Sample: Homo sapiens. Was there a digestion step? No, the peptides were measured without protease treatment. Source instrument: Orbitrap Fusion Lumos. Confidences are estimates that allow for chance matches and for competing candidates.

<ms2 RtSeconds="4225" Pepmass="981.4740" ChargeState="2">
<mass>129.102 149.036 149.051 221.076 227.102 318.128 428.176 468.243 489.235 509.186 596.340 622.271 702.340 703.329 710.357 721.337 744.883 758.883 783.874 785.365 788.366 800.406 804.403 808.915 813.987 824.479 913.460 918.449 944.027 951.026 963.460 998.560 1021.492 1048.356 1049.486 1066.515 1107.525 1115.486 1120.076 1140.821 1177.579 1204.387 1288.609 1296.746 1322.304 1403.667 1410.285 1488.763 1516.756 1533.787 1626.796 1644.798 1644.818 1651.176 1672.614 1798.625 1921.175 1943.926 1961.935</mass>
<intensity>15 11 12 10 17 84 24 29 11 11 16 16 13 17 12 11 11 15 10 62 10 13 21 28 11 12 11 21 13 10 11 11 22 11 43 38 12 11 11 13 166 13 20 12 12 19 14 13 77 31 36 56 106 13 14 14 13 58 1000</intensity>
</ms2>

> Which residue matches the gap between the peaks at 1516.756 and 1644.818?
Between the peaks lies a gap of 128.062, matching glutamine (Q), for which the residue mass is 128.059.

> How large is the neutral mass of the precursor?
Result 1960.933 Da; calc: (m/z − 1.00728) × 2.

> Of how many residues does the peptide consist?
It contains 16 residues.

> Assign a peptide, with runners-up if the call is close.
[Gln->pyro-Glu]-QERFFLNMKPEIQPSD - 99%

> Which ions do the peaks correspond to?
[(221.08, "y2"), (318.13, "y3"), (428.18, "y4-H2O"), (468.24, "internal PEIQ"), (702.34, "b11^2+"), (758.88, "b12^2+"), (785.37, "y7"), (804.40, "b6"), (913.46, "y8"), (918.45, "b7"), (1021.49, "a8"), (1049.49, "b8"), (1177.58, "b9"), (1403.67, "b11"), (1488.76, "a12"), (1516.76, "b12"), (1626.80, "b13-H2O"), (1644.82, "b13"), (1961.94, "p")]

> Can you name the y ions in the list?
y2, y3, y7 and y8.

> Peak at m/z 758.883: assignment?
It is b12^2+ at m/z 758.883: the first 12 residues (QERFFLNMKPEI), charge 2+.